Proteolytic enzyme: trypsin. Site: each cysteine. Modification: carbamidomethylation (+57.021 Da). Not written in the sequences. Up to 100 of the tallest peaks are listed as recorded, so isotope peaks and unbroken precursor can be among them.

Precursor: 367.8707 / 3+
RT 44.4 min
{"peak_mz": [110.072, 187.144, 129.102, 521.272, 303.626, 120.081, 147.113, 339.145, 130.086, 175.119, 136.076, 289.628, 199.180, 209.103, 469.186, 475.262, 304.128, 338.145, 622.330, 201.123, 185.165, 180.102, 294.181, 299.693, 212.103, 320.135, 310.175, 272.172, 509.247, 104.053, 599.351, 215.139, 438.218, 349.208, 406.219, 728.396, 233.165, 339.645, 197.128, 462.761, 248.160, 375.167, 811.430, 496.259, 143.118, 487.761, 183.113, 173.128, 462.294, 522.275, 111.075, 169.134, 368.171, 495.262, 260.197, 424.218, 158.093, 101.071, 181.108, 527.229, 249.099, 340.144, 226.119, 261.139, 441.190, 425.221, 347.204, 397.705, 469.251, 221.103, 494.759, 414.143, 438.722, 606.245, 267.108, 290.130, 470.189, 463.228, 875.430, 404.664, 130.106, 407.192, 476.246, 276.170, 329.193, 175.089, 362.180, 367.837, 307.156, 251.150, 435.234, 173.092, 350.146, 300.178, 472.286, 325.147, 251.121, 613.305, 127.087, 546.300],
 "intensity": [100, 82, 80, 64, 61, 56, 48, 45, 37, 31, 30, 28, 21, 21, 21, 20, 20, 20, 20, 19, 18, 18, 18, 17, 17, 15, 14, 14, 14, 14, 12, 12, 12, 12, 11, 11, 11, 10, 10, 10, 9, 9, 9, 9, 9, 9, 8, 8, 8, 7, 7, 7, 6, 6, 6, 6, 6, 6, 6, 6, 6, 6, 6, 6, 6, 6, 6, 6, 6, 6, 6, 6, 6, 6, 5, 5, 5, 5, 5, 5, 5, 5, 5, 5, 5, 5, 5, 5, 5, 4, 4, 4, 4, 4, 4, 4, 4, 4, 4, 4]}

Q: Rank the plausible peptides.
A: IIM[Oxidation]EHITTK (0.99)

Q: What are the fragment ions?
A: 104.053 imm. M, 110.072 imm. H, 111.075 imm. H iso1, 129.102 y(1)-H2O, 130.086 y(1)-NH3, 130.106 y(1)-H2O iso1, 147.113 y(1), 199.180 a(2), 248.160 y(2), 300.178 y(5)(2+), 349.208 y(3), 406.219 y(7)-CH4SO(2+), 414.143 int(M[Oxidation]EH), 438.218 y(7)(2+), 438.722 y(7)(2+) iso1, 462.294 y(4), 462.761 y(8)-CH4SO(2+), 494.759 y(8)(2+), 495.262 y(8)(2+) iso1, 527.229 int(IM[Oxidation]EH), 599.351 y(5), 728.396 y(6), 811.430 y(7)-CH4SO, 875.430 y(7)

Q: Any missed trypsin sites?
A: Missed sites: 0.

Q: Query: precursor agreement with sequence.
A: The deviation from the calculated m/z of 367.8706 is +0.3 ppm.

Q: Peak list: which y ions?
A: y1, y2, y3, y4, y5, y6, y7 and y8.